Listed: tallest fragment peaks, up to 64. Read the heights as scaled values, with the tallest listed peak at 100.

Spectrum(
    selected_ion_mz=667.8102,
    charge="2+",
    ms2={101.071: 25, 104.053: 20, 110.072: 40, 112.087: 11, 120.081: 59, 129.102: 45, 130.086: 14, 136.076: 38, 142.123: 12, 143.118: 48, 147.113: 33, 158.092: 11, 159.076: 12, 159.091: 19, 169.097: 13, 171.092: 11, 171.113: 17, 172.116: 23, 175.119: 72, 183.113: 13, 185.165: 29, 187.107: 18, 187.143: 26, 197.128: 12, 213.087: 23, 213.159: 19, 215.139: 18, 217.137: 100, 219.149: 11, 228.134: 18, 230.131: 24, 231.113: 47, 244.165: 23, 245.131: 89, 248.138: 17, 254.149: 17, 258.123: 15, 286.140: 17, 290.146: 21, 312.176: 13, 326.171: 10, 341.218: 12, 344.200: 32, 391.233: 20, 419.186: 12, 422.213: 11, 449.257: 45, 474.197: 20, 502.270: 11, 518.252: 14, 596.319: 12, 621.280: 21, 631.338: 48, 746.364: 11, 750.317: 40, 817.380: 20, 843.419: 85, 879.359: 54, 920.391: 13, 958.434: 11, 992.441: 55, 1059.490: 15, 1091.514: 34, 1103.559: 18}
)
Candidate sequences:
1) QFTDPDLVEDR - 0.90
Modified residues: none; Elemental formula: C57H87N15O22; Bonds covered: 9 of 10; Neutral mass: 1333.606 Da
Annotated peaks: a1 101.071 | imm. R-NH3 112.087 | imm. F 120.081 | y1-NH3 158.092 | y1 175.119 | a2 248.138 | b2-H2O 258.123 | y2 290.146 | int PDL 326.171 | y3 419.186 | y7++ 422.213 | b4-H2O 474.197 | y4 518.252 | y5 631.338 | y6 746.364 | b7 817.380 | y7 843.419 | y8 958.434 | y9 1059.490

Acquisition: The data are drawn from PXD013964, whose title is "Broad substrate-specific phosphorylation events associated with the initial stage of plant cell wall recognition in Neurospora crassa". Sampled organism(s): Neurospora crassa. Digestion was done with trypsin. MS/MS acquired on Q Exactive.